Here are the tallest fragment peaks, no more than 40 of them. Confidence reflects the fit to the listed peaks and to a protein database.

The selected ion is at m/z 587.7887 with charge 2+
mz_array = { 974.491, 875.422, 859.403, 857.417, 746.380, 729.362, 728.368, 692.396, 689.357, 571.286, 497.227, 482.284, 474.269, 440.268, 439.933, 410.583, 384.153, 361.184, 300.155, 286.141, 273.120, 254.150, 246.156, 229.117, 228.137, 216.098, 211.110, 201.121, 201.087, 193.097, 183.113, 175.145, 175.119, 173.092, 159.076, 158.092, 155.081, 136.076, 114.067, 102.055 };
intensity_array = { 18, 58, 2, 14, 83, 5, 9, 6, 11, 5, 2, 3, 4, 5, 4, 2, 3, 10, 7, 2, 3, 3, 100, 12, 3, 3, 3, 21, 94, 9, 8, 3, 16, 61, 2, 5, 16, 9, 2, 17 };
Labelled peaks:
246.156  y2
201.087  b2
746.380  y7
173.092  a2
875.422  y8
201.121  internal EV-CO
974.491  y9
102.055  imm. E
175.119  y1
857.417  y8-H2O
229.117  internal EV
689.357  y6
361.184  y3
728.368  y7-H2O
300.155  b3
158.092  y1-NH3
571.286  y5-NH3
474.269  y4
273.120  internal GTN
211.110  internal EV-H2O
216.098  internal TN
286.141  internal VEG
159.076  internal GT
Match: AEVEGTNLDAR
Reliability: 99%
Alternatives: none found
Mods: none; Matched intensity: 87%; Backbone bonds with an ion: 8 of 10; Observed mass: 1173.563 Da; Order not shown by the fragments: A1-E2, T6-N7

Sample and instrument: The sample was sourced from Ixodes scapularis. Recorded for this sample: material: salivary gland extracellular vesicles; time: partially fed adult female, 24 hours ex vivo culture; medium: L15C300 vesicle-free medium; extract: sucrose gradient vesicle fraction. Cleaved with trypsin. Measurements were performed with Q Exactive HF as the instrument.